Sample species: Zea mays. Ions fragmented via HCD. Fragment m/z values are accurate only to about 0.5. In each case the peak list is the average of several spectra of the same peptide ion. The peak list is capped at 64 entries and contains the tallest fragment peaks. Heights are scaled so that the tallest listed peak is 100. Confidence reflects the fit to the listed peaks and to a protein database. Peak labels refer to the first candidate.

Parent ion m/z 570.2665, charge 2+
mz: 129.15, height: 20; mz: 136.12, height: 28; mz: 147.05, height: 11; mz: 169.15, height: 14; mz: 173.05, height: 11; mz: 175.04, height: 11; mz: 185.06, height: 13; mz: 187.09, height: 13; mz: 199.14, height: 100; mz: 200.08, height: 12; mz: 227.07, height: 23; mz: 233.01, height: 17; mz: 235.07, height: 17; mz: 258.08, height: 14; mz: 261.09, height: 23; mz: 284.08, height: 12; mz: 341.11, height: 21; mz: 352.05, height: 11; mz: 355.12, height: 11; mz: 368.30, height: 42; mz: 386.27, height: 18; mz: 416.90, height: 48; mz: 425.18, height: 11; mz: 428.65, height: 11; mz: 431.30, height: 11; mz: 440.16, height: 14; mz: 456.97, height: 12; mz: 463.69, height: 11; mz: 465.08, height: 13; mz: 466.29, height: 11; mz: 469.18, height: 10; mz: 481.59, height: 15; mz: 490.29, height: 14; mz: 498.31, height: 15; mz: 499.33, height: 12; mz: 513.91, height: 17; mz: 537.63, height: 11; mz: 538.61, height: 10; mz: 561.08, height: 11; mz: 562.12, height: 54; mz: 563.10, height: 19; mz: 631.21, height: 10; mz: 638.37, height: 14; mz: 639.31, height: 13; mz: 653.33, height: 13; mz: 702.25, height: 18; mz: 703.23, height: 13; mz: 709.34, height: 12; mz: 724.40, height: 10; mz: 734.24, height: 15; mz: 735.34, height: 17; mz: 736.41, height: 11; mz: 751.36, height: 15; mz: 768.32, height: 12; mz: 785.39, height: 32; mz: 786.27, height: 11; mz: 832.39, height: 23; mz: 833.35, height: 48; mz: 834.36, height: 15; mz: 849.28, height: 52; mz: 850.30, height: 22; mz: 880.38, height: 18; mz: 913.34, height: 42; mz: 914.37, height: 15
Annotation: y1+ (147.05), a2+ (199.14), b2+ (227.07), y2+ (261.09), b3+ (284.08), y6++ (355.12), y7++ (428.65), b4+ (431.30), y4+ (465.08), y5+ (562.12), y5+ isotope (563.10), y6+ (709.34), y8+ (913.34), y8+ isotope (914.37)
Best hit: IIGM(ox)M(ox)PGM(ox)NK
Est. probability: 99%
Mods: oxidation on M4, oxidation on M5 and oxidation on M8 | Formula: C46H82N12O15S3 | Theoretical neutral mass: 1138.5185 Da | Explained intensity: 29% | Bond coverage: 7 of 9